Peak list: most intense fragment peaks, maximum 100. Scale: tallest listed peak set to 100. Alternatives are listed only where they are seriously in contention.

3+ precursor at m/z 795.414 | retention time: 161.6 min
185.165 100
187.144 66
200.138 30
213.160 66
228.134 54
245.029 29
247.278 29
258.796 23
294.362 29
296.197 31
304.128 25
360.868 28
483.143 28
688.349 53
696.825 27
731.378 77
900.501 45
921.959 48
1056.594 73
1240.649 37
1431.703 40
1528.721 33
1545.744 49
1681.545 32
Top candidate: VITIDPTVNDMEGVLVFHAGTR
Confidence: fairly high
PTMs: none
Elemental formula: C105H170N28O33S
Matched intensity: 51%
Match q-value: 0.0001
Protein match: Phosphoribosylamine--glycine ligase (purD, Q8KBV8)
Residues: 351-372
Precursor neutral mass: 2383.220 Da
Ions assigned: [(688.349, "y6"), (900.501, "y8"), (1056.594, "y10"), (1431.703, "y13"), (1545.744, "y14"), (921.959, "y17^2"), (213.160, "b2"), (1528.721, "y14-17"), (296.197, "b3-18"), (185.165, "a2")]

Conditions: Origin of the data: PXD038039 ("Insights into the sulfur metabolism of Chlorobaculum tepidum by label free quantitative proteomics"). The specimen is from Chlorobaculum tepidum TLS. Lysis in S-TRAP buffer, TCEP/IAA, S-TRAP digestion, C18 desalting; nanoLC (C18, 45 min gradient for globules, 180 min for cells) on Orbitrap Fusion Lumos, DDA, HCD. Proteolysis: trypsin. Fragmentation technique: HCD.